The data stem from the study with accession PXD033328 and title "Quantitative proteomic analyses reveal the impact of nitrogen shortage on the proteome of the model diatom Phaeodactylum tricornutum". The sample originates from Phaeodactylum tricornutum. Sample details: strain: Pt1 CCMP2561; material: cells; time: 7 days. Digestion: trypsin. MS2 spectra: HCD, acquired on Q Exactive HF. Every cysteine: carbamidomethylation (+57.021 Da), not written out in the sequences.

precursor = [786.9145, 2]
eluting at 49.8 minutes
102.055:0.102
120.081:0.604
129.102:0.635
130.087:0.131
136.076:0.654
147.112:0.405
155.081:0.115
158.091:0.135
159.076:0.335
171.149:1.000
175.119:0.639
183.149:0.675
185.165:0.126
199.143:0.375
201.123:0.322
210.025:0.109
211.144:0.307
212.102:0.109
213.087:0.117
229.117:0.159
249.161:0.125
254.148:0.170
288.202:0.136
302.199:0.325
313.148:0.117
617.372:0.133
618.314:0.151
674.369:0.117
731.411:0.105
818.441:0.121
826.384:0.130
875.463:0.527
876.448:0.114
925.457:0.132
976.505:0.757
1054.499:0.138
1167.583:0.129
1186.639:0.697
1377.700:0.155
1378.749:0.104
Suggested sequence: ASIDPITGSIGTSPTR
How sure: secure
Competing matches: -
Precursor mass error: -0.7 ppm
Taxon: Phaeodactylum tricornutum
Order not shown by the fragments: A1-S2, I3-D4, P5-I6, G11-T15
Peaks accounted for: 158.091 y1-NH3; 159.076 b2; 175.119 y1; 254.148 b3-H2O; 618.314 y6; 731.411 y7; 818.441 y8; 875.463 y9; 976.505 y10; 1186.639 y12